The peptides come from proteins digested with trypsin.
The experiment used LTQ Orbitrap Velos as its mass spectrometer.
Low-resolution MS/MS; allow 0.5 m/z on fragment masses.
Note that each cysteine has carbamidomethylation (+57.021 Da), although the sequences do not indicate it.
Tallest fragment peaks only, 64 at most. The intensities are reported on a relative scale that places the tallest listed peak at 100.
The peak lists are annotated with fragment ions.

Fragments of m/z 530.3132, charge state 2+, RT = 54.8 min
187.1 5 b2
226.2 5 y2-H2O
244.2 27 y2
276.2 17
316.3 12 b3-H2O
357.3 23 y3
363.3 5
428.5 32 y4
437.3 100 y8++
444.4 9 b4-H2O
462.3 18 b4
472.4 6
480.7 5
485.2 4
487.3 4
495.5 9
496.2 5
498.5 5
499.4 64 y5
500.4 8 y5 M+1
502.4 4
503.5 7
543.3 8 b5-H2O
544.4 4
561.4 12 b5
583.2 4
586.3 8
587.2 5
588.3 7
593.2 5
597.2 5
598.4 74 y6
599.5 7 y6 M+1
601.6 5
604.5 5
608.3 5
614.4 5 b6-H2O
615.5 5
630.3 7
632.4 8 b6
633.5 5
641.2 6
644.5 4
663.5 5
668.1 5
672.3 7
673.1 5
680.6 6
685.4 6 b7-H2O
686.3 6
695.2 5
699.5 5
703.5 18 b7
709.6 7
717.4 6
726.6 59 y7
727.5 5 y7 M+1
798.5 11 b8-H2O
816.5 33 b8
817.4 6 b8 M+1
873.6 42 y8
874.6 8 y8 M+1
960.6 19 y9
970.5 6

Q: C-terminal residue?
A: The residue is lysine (K).

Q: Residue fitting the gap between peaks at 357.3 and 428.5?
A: Difference 71.2, in line with alanine (A) (residue mass 71.0).

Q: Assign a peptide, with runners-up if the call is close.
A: VSFQVAALPK (99%)

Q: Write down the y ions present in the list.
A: y2, y3, y4, y5, y6, y7, y8 and y9.

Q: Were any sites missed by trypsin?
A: The peptide contains none.

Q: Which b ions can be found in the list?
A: b2, b4, b5, b6, b7 and b8.

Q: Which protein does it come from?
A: Reactive intermediate imine deaminase A homolog (RIDA, A0A8V0YE93), residues 110 to 119.